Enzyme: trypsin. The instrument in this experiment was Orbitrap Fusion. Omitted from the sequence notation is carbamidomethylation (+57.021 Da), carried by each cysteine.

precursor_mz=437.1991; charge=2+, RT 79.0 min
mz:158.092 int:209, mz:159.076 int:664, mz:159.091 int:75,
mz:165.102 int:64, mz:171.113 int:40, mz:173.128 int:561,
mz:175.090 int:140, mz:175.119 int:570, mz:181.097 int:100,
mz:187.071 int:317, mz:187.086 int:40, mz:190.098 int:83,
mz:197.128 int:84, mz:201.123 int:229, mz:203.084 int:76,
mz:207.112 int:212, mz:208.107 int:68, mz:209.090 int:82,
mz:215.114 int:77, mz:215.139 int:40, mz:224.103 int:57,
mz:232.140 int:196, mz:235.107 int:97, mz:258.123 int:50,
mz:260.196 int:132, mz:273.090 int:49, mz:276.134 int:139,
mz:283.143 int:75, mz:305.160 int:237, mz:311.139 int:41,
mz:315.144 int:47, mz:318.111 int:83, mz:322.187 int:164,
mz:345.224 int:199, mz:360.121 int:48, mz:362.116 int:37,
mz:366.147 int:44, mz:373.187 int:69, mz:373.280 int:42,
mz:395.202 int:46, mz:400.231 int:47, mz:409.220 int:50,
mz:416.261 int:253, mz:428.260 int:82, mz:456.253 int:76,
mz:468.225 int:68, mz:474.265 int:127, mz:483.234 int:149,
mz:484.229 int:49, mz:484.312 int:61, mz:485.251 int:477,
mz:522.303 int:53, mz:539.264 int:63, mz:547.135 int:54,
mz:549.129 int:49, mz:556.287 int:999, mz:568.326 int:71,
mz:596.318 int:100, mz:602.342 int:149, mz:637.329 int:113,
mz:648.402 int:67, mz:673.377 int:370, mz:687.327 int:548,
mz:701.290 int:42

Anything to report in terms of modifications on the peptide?
No, none to report.

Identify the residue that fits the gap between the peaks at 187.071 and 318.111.
Difference 131.040, in line with methionine (M) (residue mass 131.040).

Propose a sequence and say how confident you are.
  DAMAYFR (very strong, 99%)

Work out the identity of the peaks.
158.09 y1-NH3, 159.08 a2, 175.09 int(AM-CO), 175.12 y1, 187.07 b2, 203.08 int(AM), 207.11 int(AY-CO), 235.11 int(AY), 283.14 int(YF-CO), 305.16 y2-NH3, 311.14 int(YF), 318.11 b3, 322.19 y2, 366.15 int(MAY), 468.23 y3-NH3, 485.25 y3, 539.26 y4-NH3, 556.29 y4, 687.33 y5

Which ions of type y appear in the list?
y1, y2, y3, y4 and y5.

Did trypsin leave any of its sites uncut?
No missed sites.

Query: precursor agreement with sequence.
Taking 437.1998 as the calculated m/z, the error equals -1.6 ppm.